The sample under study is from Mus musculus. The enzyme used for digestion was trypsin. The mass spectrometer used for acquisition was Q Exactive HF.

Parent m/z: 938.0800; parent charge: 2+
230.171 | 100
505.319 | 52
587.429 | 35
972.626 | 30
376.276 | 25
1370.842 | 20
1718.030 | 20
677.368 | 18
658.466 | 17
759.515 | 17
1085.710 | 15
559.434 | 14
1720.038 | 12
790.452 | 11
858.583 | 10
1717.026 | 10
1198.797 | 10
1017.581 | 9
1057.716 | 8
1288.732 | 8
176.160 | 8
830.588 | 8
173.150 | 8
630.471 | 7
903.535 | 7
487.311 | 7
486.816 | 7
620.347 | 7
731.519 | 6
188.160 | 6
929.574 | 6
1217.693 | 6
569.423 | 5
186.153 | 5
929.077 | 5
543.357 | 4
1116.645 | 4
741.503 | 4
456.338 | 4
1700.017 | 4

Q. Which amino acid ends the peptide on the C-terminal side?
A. That is lysine (K).

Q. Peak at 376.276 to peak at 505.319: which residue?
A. The distance between the peaks is 129.043, which fits the residue mass of glutamate (E), 129.043.

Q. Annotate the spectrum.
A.
| m/z | ion |
|---|---|
| 230.171 | tag ion |
| 376.276 | y1 |
| 486.816 | b5^2 |
| 487.311 | y2-18 |
| 505.319 | y2 |
| 543.357 | b6^2 |
| 559.434 | a1 |
| 587.429 | b1 |
| 620.347 | y3 |
| 630.471 | a2 |
| 658.466 | b2 |
| 677.368 | y4 |
| 731.519 | a3 |
| 741.503 | b3-18 |
| 759.515 | b3 |
| 790.452 | y5 |
| 830.588 | a4 |
| 858.583 | b4 |
| 903.535 | y6 |
| 929.077 | precursor-18^2 |
| 929.574 | precursor-17^2 |
| 972.626 | b5 |
| 1017.581 | y7 |
| 1057.716 | a6 |
| 1085.710 | b6 |
| 1116.645 | y8 |
| 1198.797 | b7 |
| 1217.693 | y9 |
| 1288.732 | y10 |
| 1370.842 | b9 |

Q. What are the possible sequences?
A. [TMT6plex]-K[TMT6plex]ATVNLLGDEK[TMT6plex]
Probability: 99%
Runners-up: none in contention

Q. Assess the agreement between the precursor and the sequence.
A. theoretical_mz=938.0796; error=+0.5 ppm.

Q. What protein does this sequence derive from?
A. Receptor expression-enhancing protein (Reep5, G3X8R0), residues 176 to 186.

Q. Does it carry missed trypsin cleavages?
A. The enzyme failed to cut after K1, giving a count of 1.